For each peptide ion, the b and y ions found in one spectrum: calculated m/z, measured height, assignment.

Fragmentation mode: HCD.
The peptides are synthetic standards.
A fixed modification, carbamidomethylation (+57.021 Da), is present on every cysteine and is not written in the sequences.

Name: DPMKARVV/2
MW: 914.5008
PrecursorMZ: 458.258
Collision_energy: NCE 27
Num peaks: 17
118.086 1 y1
213.087 4 b2
217.155 1 y2
286.698 1 y5(2+)
344.127 2 b3
350.184 2 b6(2+)
352.218 7 y6(2+)
373.256 2 y3
399.718 3 b7(2+)
400.744 100 y7(2+)
444.293 15 y4
472.222 1 b4
572.388 19 y5
699.361 1 b6
703.428 11 y6
798.429 1 b7
800.481 1 y7

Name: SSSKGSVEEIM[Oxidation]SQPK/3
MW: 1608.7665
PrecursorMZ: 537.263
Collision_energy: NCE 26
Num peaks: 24
147.113 6 y1
175.071 16 b2
244.166 43 y2
303.649 9 y5(2+)
360.191 36 y6(2+)
372.224 3 y3
381.685 10 b8(2+)
446.206 21 b9(2+)
447.220 2 b5
459.256 49 y4
489.234 3 y8(2+)
502.748 6 b10(2+)
534.252 14 b6
576.266 6 b11(2+)
606.292 100 y5
633.320 37 b7
718.359 20 y13(2+)
719.376 36 y6
761.875 4 y14(2+)
762.363 34 b8
848.418 30 y7
891.405 68 b9
977.461 8 y8
1004.490 11 b10

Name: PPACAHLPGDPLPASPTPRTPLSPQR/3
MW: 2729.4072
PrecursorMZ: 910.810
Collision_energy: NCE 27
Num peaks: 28
175.119 5 y1
195.113 1 b2
266.150 1 b3
426.181 4 b4
497.218 5 b5
508.735 1 b10(2+)
613.803 1 b12(2+)
625.354 1 y11(2+)
634.277 9 b6
697.399 1 y6
697.848 1 b14(2+)
747.361 26 b7
752.915 2 y14(2+)
798.447 1 y7
840.414 1 b17(2+)
857.984 100 y16(2+)
915.497 1 y17(2+)
944.008 1 y18(2+)
966.991 1 b19(2+)
992.534 53 y19(2+)
1016.462 28 b10
1049.076 9 y20(2+)
1117.606 8 y21(2+)
1153.124 3 y22(2+)
1166.099 1 b23(2+)
1226.599 2 b12
1268.658 2 y24(2+)
1278.655 2 b25(2+)

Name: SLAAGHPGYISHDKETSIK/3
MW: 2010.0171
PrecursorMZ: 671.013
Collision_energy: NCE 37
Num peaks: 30
147.113 40 y1
201.123 100 b2
260.197 12 y2
272.160 40 b3
343.198 3 b4
347.229 9 y3
400.219 3 b5
448.277 19 y4
479.254 9 y8(2+)
522.770 7 y9(2+)
537.278 17 b6
577.319 9 y5
660.843 5 y11(2+)
689.354 7 y12(2+)
705.414 25 y6
737.880 69 y13(2+)
806.410 3 y14(2+)
820.441 22 y7
832.905 7 b16(2+)
834.921 6 y15(2+)
854.416 10 b9
870.439 12 y16(2+)
905.958 20 y17(2+)
957.500 14 y8
967.500 5 b10
1044.532 27 y9
1157.616 8 y10
1320.679 4 y11
1377.701 7 y12
1474.754 37 y13

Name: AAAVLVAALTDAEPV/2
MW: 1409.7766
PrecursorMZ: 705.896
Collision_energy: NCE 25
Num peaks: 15
118.086 2 y1
214.119 3 b3
215.139 100 y2
313.187 5 b4
426.271 9 b5
525.340 10 b6
530.246 2 y5
596.377 8 b7
631.293 3 y6
667.414 11 b8
780.498 10 b9
996.572 4 b11
1067.609 6 b12
1196.652 8 b13
1197.672 3 y12

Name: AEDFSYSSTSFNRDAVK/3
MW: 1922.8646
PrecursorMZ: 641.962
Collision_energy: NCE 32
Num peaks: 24
147.113 48 y1
159.113 4 y3(2+)
201.087 80 b2
246.181 14 y2
316.114 56 b3
317.218 17 y3
432.245 4 y4
463.182 3 b4
519.272 8 y9(2+)
562.788 21 y10(2+)
606.304 57 y11(2+)
687.836 63 y12(2+)
702.389 12 y6
731.352 100 y13(2+)
804.886 54 y14(2+)
849.458 12 y7
862.400 87 y15(2+)
926.921 5 y16(2+)
936.490 27 y8
1037.537 21 y9
1124.569 20 y10
1211.601 36 y11
1374.665 9 y12
1461.697 6 y13

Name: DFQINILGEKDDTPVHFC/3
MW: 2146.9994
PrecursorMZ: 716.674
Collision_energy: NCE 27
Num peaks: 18
179.048 48 y1
263.103 34 b2
326.117 15 y2
391.161 46 b3
463.176 22 y3
504.245 10 b4
559.750 9 y9(2+)
652.782 40 y11(2+)
659.297 20 y5
709.324 42 y12(2+)
731.372 6 b6
760.345 11 y6
765.867 19 y13(2+)
822.888 92 y14(2+)
879.430 100 y15(2+)
943.459 70 y16(2+)
990.399 7 y8
1304.558 9 y11

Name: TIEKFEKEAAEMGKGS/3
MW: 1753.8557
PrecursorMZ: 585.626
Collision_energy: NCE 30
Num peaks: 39
106.050 10 y1
163.071 19 y2
215.139 87 b2
291.166 17 y3
304.639 1 y6(2+)
340.158 3 y7(2+)
344.182 15 b3
348.188 39 y4
375.676 2 y8(2+)
438.745 3 b7(2+)
472.277 5 b4
479.228 46 y5
503.266 23 b8(2+)
504.245 12 y10(2+)
538.785 20 b9(2+)
568.766 7 y11(2+)
574.303 11 b10(2+)
608.271 37 y6
619.345 9 b5
638.825 7 b11(2+)
642.300 35 y12(2+)
679.308 42 y7
704.345 7 b12(2+)
706.348 36 y13(2+)
732.856 4 b13(2+)
748.388 15 b6
750.345 32 y8
770.869 100 y14(2+)
796.903 7 b14(2+)
825.414 2 b15(2+)
827.411 6 y15(2+)
876.483 6 b7
879.388 14 y9
1005.525 3 b8
1007.483 5 y10
1076.562 2 b9
1136.525 4 y11
1276.642 2 b11
1283.594 5 y12

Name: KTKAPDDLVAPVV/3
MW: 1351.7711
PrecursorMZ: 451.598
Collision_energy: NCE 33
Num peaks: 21
118.086 100 y1
217.155 6 y2
230.150 4 b2
314.207 5 y3
321.184 1 b6(2+)
358.245 2 b3
378.698 10 b7(2+)
385.245 1 y4
429.282 15 b4
435.240 41 b8(2+)
484.774 49 b9(2+)
520.293 45 b10(2+)
526.335 3 b5
568.819 10 b11(2+)
618.353 1 b12(2+)
641.362 4 b6
756.389 6 b7
869.473 17 b8
968.541 9 b9
1039.578 17 b10
1136.631 1 b11

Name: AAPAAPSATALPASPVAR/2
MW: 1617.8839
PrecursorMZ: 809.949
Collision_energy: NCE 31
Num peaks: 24
143.081 2 b2
175.119 3 y1
240.134 61 b3
246.156 1 y2
311.171 42 b4
382.208 34 b5
442.277 5 y4
479.261 2 b6
529.309 2 y5
566.293 2 b7
600.346 1 y6
619.349 18 y13(2+)
637.330 2 b8
654.867 6 y14(2+)
697.399 69 y7
738.912 17 y16(2+)
809.415 2 b10
881.520 14 y9
982.568 17 y10
1053.605 7 y11
1140.637 7 y12
1237.690 100 y13
1308.727 7 y14
1379.764 3 y15

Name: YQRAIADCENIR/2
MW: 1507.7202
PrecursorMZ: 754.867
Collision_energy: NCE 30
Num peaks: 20
175.119 25 y1
288.203 4 y2
292.129 12 b2
402.246 14 y3
448.230 17 b3
609.306 9 y10(2+)
611.269 4 b10(2+)
632.352 5 b5
667.812 4 b11(2+)
673.336 4 y11(2+)
691.319 100 y5
703.389 4 b6
806.346 10 y6
818.416 88 b7
877.383 24 y7
990.467 18 y8
1061.504 30 y9
1107.489 17 b9
1221.532 11 b10
1334.616 10 b11